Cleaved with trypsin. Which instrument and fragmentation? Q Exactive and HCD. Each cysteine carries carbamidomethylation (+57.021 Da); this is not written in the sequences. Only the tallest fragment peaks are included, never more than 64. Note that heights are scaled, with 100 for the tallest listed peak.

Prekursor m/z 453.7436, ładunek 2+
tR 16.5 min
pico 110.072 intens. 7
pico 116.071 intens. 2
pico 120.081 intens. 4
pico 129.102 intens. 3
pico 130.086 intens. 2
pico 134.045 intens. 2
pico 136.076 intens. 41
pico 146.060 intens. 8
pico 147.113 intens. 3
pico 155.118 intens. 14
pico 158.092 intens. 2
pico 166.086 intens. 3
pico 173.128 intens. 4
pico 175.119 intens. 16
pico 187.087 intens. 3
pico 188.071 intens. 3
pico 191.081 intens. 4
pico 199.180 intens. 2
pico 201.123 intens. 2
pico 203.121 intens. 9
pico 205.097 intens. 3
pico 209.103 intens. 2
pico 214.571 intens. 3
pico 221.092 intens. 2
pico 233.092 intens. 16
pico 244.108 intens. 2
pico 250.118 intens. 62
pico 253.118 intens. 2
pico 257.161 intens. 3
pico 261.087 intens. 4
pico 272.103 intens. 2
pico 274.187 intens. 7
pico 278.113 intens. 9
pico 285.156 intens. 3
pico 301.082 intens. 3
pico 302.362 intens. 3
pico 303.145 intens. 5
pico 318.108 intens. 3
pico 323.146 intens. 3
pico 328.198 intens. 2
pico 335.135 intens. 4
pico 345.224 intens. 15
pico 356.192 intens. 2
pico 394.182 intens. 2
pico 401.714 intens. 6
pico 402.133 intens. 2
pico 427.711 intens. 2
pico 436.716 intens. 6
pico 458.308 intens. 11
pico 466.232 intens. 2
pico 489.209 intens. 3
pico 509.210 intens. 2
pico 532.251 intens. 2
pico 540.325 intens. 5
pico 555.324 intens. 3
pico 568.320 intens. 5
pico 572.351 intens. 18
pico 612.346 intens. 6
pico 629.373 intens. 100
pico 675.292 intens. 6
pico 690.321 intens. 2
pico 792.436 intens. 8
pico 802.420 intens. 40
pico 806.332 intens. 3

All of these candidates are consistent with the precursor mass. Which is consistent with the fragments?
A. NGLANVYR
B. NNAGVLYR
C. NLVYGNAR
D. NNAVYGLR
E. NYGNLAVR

Answer: E (NYGNLAVR). How many b and y ions match? 4 for A, 2 for B, 2 for C, 3 for D and 9 for E.

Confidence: 99%
Ion assignments: [(136.076, "immonium Y"), (158.092, "y(1)-NH3"), (175.119, "y(1)"), (221.092, "int. YG"), (250.118, "a(2)"), (257.161, "y(2)-NH3"), (261.087, "b(2)-NH3"), (274.187, "y(2)"), (278.113, "b(2)"), (285.156, "int. GNL"), (318.108, "b(3)-NH3"), (328.198, "y(3)-NH3"), (335.135, "b(3)"), (345.224, "y(3)"), (356.192, "int. GNLA"), (458.308, "y(4)"), (555.324, "y(5)-NH3"), (572.351, "y(5)"), (612.346, "y(6)-NH3"), (629.373, "y(6)"), (792.436, "y(7)")]